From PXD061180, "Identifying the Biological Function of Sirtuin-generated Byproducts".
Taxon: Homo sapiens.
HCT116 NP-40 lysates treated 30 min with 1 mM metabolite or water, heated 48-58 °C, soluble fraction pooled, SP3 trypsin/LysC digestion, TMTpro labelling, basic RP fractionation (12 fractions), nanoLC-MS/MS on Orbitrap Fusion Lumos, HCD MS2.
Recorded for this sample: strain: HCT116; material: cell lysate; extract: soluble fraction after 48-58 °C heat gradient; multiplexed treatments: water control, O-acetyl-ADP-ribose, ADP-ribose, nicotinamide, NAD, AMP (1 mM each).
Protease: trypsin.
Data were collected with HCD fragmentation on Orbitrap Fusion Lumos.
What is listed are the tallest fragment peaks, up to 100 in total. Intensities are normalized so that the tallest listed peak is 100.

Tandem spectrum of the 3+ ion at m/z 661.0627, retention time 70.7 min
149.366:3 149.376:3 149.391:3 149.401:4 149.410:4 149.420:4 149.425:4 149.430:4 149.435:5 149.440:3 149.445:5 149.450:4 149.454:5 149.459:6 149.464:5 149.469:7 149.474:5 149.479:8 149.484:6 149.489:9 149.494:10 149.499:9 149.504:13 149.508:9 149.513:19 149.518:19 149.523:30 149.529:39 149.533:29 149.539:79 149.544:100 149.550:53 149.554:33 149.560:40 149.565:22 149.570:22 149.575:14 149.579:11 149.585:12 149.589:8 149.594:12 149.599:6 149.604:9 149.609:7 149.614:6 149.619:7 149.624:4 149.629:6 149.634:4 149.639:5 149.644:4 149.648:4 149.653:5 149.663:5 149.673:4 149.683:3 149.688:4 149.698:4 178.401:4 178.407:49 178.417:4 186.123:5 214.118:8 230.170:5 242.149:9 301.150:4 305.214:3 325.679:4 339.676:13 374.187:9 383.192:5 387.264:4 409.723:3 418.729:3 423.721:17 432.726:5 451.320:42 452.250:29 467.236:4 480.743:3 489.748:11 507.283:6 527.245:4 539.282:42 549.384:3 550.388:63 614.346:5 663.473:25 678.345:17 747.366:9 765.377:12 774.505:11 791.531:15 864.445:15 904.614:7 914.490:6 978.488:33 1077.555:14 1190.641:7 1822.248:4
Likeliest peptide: (tmtpro)-M(ox)PESVNVLQIVK(tmtpro), 0.99
PTMs: a TMTpro tag on the N-terminus, oxidation on M1 and a TMTpro tag on K12; Chemical formula: C76[13C]14H155N17[15N]4O25S; Monoisotopic mass: 1980.1575 Da; Share of listed intensity explained: 25%; Bond coverage: 10 of 11; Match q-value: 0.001; Protein match: Regulatory-associated protein of mTOR (RPTOR, Q8N122); Location: 1243-1254; Organism: Homo sapiens; Measured neutral mass: 1980.166 Da
Marked peaks:
451.320 → y1
550.388 → y2
663.473 → y3
791.531 → y4
904.614 → y5
452.250 → b1
678.345 → b3
765.377 → b4
864.445 → b5
978.488 → b6
1077.555 → b7
1190.641 → b8
774.505 → y4-NH3
614.346 → b3-CH4SO
747.366 → b4-H2O
914.490 → b6-CH4SO
301.150 → internal SVN
527.245 → internal PESVN
305.214 → tag ion